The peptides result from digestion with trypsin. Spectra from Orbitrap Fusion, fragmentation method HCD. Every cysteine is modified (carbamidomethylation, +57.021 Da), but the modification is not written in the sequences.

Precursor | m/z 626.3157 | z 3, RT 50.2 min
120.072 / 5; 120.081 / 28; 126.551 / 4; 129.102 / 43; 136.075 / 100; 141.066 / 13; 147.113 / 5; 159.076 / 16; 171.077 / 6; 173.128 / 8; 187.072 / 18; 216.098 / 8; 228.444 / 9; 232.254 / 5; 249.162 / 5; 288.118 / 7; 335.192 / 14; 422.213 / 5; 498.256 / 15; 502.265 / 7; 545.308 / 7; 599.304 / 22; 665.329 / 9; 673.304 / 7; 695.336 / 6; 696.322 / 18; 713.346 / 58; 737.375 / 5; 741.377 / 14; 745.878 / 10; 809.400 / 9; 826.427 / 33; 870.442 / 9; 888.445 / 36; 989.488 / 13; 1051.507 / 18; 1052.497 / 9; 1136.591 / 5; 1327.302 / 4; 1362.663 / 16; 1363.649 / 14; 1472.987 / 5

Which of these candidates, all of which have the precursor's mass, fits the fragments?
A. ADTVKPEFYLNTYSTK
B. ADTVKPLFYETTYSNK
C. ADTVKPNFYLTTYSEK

The answer is A.

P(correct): 99%
Fragment matches: 136.075 is immonium Y, 713.346 is y6, 129.102 is y1-H2O, 888.445 is b8, 826.427 is y7, 120.081 is immonium F, 599.304 is y5, 1051.507 is b9, 187.072 is b2, 696.322 is y6-NH3, 159.076 is a2, 1362.663 is y11, 498.256 is y4, 335.192 is y3, 741.377 is b7, 989.488 is y8, 745.878 is y12²⁺, 809.400 is y7-NH3, 870.442 is b8-H2O, 216.098 is internal NT, 502.265 is internal KPEF, 288.118 is b3, 695.336 is y6-H2O, 737.375 is y12-NH3²⁺, 147.113 is y1